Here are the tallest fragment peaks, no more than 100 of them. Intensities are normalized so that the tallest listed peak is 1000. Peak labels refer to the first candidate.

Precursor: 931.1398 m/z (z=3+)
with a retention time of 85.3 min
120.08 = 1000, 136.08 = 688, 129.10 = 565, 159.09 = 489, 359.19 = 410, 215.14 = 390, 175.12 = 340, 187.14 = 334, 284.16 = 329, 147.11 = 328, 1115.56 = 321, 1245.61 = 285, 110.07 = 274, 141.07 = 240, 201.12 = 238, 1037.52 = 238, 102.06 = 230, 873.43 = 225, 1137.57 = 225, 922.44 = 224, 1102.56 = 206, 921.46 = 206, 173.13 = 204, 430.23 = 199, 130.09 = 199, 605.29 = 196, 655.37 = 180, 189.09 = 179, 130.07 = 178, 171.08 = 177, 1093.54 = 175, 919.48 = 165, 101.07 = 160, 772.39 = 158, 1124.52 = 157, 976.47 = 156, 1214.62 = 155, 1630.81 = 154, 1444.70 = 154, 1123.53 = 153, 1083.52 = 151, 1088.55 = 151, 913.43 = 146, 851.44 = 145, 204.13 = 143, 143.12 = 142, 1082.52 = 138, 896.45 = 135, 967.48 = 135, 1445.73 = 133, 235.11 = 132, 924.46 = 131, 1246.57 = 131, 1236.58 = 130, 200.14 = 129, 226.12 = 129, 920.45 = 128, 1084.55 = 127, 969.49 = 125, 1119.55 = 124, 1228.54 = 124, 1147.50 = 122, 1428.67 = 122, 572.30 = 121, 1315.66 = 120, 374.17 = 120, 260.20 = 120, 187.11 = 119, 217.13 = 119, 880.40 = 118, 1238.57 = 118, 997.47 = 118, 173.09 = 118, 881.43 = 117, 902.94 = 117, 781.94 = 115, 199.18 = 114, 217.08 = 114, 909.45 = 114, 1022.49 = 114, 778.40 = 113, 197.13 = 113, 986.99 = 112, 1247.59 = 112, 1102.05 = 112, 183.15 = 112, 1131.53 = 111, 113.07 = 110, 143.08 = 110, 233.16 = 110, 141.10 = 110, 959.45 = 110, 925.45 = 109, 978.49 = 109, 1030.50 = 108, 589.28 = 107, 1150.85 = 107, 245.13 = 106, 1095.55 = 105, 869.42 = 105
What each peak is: 147.11 is y1 +K; 359.19 is y3 +PD; 430.23 is y4 +A; 572.30 is y6 +AA; 772.39 is y8 +EA; 873.43 is y9 +T; 1115.56 is y10 +K[GG]; 1214.62 is y11 +V; 1315.66 is y12 +T; 1444.70 is y13 +E; 1630.81 is y15 +SV; 851.44 is y16²⁺ +A; 986.99 is y19²⁺ +TVA; 1037.52 is y20²⁺ +T; 1102.05 is y21²⁺ +E; 1137.57 is y22²⁺ +A; 1245.61 is y24²⁺ +TD; 189.09 is b2 +ST; 589.28 is b6; 129.10 is y1-H2O; 130.09 is y1-NH3; 978.49 is y19-NH3²⁺; 1093.54 is y21-NH3²⁺; 1236.58 is y24-H2O²⁺; 171.08 is b2-H2O; 284.16 is b3-H2O; 925.45 is precursor-NH3³⁺; 102.06 is imm. E; 1102.56 is y21²⁺+i
Plausible peptides:
1) STLTDAETTVAASVETVK[GG]TEAAAAPDK, good
Calculated monoisotopic mass: 2790.3771 Da
Bonds covered: 18 of 26
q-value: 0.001
Stretches of unproven order: S1-T2, T4-D5, T9-A11, S13-V14, E20-A21, P25-D26

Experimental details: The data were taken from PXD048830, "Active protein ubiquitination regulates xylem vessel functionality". Source organism: Arabidopsis thaliana. The peptides result from digestion with trypsin. The measurements used Q Exactive Plus as the mass spectrometer and HCD for fragmentation.